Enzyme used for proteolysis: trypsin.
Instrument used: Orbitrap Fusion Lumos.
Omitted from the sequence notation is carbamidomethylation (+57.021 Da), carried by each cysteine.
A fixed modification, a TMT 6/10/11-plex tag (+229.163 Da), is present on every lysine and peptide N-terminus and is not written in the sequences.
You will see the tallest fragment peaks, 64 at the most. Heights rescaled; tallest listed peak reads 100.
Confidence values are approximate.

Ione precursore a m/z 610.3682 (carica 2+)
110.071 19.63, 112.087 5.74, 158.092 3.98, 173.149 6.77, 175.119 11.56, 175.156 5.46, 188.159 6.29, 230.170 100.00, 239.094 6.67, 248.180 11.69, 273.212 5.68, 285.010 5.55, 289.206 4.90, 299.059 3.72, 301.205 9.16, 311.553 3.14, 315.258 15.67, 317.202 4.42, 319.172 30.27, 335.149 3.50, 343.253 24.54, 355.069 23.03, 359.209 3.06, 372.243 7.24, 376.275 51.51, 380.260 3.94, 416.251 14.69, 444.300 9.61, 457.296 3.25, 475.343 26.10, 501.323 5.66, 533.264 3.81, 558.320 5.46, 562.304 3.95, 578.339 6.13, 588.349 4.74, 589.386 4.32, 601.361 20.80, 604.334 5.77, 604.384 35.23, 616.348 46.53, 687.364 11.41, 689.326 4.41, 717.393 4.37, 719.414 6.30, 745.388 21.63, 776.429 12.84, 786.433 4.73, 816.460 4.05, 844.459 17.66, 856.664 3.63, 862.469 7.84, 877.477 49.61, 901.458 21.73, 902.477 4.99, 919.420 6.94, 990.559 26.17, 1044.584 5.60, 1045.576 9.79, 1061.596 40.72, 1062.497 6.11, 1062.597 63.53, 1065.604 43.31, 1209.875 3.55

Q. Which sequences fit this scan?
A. LTGDEVK 99%

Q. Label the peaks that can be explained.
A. 376.275 is y(1), 475.343 is y(2), 604.384 is y(3), 719.414 is y(4), 776.429 is y(5), 877.477 is y(6), 343.253 is b(1), 444.300 is b(2), 501.323 is b(3), 616.348 is b(4), 745.388 is b(5), 844.459 is b(6), 315.258 is a(1), 588.349 is a(4), 717.393 is a(5), 816.460 is a(6), 601.361 is p-18^2, 230.170 is cleaved tag

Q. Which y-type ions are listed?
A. y1, y2, y3, y4, y5 and y6.